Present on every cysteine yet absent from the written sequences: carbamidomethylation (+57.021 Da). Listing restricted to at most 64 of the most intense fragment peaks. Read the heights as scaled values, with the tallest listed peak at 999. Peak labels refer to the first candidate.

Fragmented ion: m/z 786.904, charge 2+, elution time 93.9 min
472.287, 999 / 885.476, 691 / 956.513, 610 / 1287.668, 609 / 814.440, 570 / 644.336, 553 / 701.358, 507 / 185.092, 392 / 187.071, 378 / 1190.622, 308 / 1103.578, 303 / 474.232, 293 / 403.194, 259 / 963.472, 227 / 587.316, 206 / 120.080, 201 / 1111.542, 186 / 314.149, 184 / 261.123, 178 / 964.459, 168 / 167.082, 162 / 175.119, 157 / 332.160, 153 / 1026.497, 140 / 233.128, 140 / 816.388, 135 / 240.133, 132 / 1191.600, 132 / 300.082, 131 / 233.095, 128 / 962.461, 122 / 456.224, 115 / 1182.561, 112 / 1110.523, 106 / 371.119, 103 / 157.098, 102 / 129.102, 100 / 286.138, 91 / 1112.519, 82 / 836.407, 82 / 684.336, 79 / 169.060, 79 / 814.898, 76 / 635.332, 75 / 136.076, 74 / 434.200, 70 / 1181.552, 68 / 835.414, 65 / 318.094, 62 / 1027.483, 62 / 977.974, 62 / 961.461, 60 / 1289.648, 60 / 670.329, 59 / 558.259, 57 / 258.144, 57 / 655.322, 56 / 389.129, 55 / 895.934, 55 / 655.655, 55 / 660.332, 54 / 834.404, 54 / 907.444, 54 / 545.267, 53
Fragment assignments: 120.080 [imm(F)], 129.102 [int(GV-28)], 157.098 [int(GV)], 167.082 [int(PS-18)], 169.060 [b2-18], 175.119 [y1], 185.092 [int(PS)], 187.071 [b2], 258.144 [a3], 286.138 [b3], 314.149 [int(PSF-18)], 332.160 [int(PSF)], 403.194 [int(PSFA)], 472.287 [y4], 474.232 [int(PSFAA)], 587.316 [y5], 635.332 [y12-18(2+)], 644.336 [y12(2+)], 684.336 [y6-17], 701.358 [y6], 814.440 [y7], 885.476 [y8], 956.513 [y9], 1103.578 [y10], 1181.552 [b12-17], 1190.622 [y11], 1287.668 [y12]
Candidates, best first:
1) EGVPSFAAINDPVTR (very high, 99%)
Theoretical neutral mass: 1571.7944 Da | Matched intensity: 70% | Cleavages seen: 11 of 14 | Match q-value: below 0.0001 | Protein match: 16S rRNA (cytosine(967)-C(5))-methyltransferase (BATR1942_05665, A0ABM5LW38) | Taxon: Bacillus atrophaeus | Neutral mass: 1571.793 Da

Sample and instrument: Source organism: Bacillus atrophaeus ATCC 9372. The proteins were cleaved with trypsin. For these measurements the instrument was Q Exactive HF.